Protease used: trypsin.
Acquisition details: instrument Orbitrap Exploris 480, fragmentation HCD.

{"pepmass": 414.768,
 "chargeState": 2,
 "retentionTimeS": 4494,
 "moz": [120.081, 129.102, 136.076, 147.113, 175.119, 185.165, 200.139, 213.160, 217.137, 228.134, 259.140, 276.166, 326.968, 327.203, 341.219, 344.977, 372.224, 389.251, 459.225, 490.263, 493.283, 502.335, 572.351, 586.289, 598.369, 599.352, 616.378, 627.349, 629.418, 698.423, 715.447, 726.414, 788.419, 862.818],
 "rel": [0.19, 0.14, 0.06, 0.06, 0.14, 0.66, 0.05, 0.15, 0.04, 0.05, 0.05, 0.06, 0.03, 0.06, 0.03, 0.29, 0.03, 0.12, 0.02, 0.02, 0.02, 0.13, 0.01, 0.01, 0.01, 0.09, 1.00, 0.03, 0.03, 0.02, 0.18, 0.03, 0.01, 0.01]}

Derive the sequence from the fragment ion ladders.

With m/z 414.768 and charge 2+, the precursor has a neutral mass of 827.521 Da.

y series, read from the C-terminus, beginning at water plus a proton (19.018):
y1 175.119: +156.101 = R
y2 276.166: +101.047 = T
y3 389.251: +113.085 = L/I
y4 502.335: +113.084 = L/I
y5 616.378: +114.043 = N
y6 715.447: +99.069 = V
Final y -> MH+: 113.08 = L/I

b series | from N-terminus | start H+ (1.007):
b2 213.160: +212.153 = a gap that could be L/I + V
b3 327.203: +114.043 = N

The assignment is LVNLLTR, and calculation gives its mass as 827.523 Da. The mass differences alone cannot distinguish L from I.

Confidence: 0.99
Peak annotations:
175.119 → y_1
185.165 → a_2
200.139 → int. NL-CO
213.160 → b_2
228.134 → int. NL
259.140 → y_2-NH3
276.166 → y_2
327.203 → b_3
341.219 → int. NLL
372.224 → y_3-NH3
389.251 → y_3
502.335 → y_4
598.369 → y_5-H2O
599.352 → y_5-NH3
616.378 → y_5
698.423 → y_6-NH3
715.447 → y_6